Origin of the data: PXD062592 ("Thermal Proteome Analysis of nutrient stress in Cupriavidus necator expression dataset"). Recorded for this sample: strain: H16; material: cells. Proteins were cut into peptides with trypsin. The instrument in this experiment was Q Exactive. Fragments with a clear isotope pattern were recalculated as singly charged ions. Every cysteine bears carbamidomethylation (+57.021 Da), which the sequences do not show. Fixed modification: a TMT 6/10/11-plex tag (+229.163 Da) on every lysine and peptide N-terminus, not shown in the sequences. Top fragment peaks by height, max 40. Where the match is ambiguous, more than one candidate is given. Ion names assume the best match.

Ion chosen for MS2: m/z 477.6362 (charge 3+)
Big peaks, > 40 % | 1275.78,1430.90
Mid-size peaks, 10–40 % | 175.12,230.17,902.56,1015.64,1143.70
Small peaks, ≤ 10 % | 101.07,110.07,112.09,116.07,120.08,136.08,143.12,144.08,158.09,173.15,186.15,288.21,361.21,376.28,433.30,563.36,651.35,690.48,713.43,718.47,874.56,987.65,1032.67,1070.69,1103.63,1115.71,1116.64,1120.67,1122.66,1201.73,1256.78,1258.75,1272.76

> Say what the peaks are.
175.12 [y(1)+]; 288.21 [y(2)+]; 713.43 [y(6)+]; 1070.69 [y(7)+]; 361.21 [b(1)+]; 718.47 [b(2)+]; 902.56 [b(4)+]; 1015.64 [b(5)+]; 1143.70 [b(6)+]; 1256.78 [b(7)+]; 158.09 [y(1)-NH3+]; 563.36 [b(6)-H2O++]; 690.48 [a(2)+]; 874.56 [a(4)+]; 987.65 [a(5)+]; 1115.71 [a(6)+]; 1430.90 [prec+]; 101.07 [immonium Q]; 112.09 [immonium R-NH3]; 230.17 [intact tag]

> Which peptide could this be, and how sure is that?
* MKPSLQLR | secure, 99%

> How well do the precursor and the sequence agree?
Calculated m/z 477.6354 implies an error of +1.6 ppm.

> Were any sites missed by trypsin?
None present.

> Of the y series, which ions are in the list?
y1, y2, y6 and y7.

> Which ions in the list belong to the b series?
b1, b2, b4, b5, b6 and b7.